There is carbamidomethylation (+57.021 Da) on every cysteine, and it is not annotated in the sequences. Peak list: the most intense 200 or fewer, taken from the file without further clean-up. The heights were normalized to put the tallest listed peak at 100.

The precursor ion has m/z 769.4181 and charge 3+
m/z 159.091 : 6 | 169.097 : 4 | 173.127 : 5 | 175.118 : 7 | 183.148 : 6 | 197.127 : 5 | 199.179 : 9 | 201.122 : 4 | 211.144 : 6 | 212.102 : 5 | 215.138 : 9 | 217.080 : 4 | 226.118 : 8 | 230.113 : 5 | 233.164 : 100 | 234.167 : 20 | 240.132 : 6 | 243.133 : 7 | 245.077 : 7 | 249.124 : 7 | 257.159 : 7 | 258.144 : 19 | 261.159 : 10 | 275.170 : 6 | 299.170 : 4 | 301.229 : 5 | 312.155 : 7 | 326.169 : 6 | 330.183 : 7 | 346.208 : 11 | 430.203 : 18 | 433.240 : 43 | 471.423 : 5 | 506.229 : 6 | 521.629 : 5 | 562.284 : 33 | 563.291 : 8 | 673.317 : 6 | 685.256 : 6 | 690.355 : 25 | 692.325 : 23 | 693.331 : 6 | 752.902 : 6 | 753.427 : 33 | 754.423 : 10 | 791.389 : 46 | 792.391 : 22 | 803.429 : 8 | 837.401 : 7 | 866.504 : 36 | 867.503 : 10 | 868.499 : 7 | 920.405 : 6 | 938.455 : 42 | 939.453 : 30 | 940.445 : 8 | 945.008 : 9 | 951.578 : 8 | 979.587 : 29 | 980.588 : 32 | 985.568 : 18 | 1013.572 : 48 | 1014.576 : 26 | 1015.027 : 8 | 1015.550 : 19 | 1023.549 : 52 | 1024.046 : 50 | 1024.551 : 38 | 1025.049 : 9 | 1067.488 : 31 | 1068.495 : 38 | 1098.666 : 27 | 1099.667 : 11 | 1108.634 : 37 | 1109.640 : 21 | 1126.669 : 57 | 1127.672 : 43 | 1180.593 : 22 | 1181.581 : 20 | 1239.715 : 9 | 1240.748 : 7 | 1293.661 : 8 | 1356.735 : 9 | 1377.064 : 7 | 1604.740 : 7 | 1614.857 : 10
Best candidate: FISAN(+0.98)RLPLIIEFTQESAQK
Estimated confidence: 95%
Competing matches: none
Mods: deamidation on N5; Chemical formula: C105H168N26O32; Intensity explained: 71%; Protein match: Protein disulfide-isomerase (MEDL_49254, A0A8S3TYR7); Location: 224-243; Neutral mass: 2305.232 Da; Residues the ladder does not order: F1-I2, S3-R6, P8-L9, T14-Q15, Q19-K20
Marked peaks: {"173.127": "int IS-CO", "183.148": "int LP-CO", "201.122": "int IS", "211.144": "int LP", "212.102": "int TQ-H2O", "215.138": "int IE-CO", "217.080": "int ES", "230.113": "int TQ", "233.164": "a2+", "234.167": "a2+ 13C", "243.133": "int IE", "249.124": "int FT", "257.159": "y2-H2O+", "258.144": "y2-NH3+", "261.159": "b2+", "275.170": "y2+", "330.183": "b3-H2O+", "346.208": "y3+", "430.203": "int SAN(+0.98)R", "433.240": "y4+", "562.284": "y5+", "563.291": "y5+ 13C", "673.317": "b6-NH3+", "690.355": "b6+", "791.389": "y7+", "792.391": "y7+ 13C", "803.429": "b7+", "938.455": "y8+", "939.453": "y8+ 13C", "1013.572": "b9+", "1014.576": "b9+ 13C", "1015.027": "y18-NH3++", "1023.549": "y18++", "1024.046": "y18++ 13C", "1024.551": "y18++ 13C2", "1025.049": "y18++ 13C3", "1067.488": "y9+", "1068.495": "y9+ 13C", "1098.666": "a10+", "1099.667": "a10+ 13C", "1108.634": "b10-H2O+", "1109.640": "b10-H2O+ 13C", "1126.669": "b10+", "1127.672": "b10+ 13C", "1180.593": "y10+", "1293.661": "y11+"}

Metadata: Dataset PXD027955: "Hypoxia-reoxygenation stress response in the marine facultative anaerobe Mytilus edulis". Sample source (organism): Mytilus edulis. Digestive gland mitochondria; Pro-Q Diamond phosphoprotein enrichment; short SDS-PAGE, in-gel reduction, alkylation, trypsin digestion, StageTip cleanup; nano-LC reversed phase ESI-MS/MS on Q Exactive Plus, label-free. Sample conditions: material: digestive gland mitochondria; extract: phosphoprotein enrichment; treatment: hypoxia-reoxygenation (10 min anoxia, 15 min reoxygenation). Proteolysis was carried out with trypsin.